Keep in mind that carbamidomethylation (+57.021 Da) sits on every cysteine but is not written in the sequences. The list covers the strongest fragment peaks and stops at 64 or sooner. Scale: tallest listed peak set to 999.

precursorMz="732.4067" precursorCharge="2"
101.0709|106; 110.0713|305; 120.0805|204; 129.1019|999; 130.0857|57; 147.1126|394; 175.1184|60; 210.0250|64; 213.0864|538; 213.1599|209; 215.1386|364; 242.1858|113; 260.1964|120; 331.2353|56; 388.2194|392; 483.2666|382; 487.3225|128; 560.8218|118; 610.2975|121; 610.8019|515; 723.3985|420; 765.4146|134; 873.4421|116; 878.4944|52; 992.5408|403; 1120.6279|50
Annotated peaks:
147.1126: y1
260.1964: y2
331.2353: y3
487.3225: y5
765.4146: y7
878.4944: y8
992.5408: y9
1120.6279: y10
560.8218: y10++
129.1019: y1-H2O
130.0857: y1-NH3
242.1858: y2-H2O
213.0864: b2-H2O
723.3985: precursor-H2O++
Best candidate: ETLKNLYDGVAIK (50%); ETLKNLYDGVALK (50%)
Precursor neutral mass: 1462.799 Da

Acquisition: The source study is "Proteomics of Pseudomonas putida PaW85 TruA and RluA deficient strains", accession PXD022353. Source organism: Pseudomonas putida KT2440. Sample details: strain: PaW85 (KT2440 isogenic); material: whole cells; genotype: wild type; medium: M9 glucose + casamino acids; time: mid-log phase. Cleaved with trypsin. Mass spectrometer: LTQ Orbitrap XL.